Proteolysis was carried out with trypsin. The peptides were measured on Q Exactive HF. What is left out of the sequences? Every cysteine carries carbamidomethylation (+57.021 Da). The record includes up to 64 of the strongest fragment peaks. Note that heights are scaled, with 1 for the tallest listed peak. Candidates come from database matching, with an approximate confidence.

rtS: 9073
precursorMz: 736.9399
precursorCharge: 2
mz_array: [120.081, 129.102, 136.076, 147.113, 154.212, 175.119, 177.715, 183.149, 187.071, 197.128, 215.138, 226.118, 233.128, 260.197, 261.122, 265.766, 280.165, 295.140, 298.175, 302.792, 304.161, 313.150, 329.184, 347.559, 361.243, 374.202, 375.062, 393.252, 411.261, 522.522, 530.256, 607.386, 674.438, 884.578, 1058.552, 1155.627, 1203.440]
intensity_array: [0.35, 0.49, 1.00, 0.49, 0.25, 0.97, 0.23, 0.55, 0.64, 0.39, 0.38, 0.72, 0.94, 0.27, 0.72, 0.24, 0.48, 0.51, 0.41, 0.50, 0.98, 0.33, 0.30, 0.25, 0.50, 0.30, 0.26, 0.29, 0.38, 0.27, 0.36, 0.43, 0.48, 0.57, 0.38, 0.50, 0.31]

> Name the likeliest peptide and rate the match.
  YPQSLPISLLTIK [high]

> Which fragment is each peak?
129.10 is y1-18, 136.08 is Y immonium, 147.11 is y1, 233.13 is a2, 260.20 is y2, 261.12 is b2, 280.17 is internal-SLP-18, 295.14 is internal-PQS-18, 298.18 is internal-SLP, 313.15 is internal-PQS, 361.24 is y3, 411.26 is internal-SLPI, 674.44 is y6, 884.58 is y8

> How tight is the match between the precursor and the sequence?
The calculated value is m/z 736.9398, and the resulting error is +0.2 ppm.

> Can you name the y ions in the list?
y1, y2, y3, y6 and y8.

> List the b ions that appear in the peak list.
b2.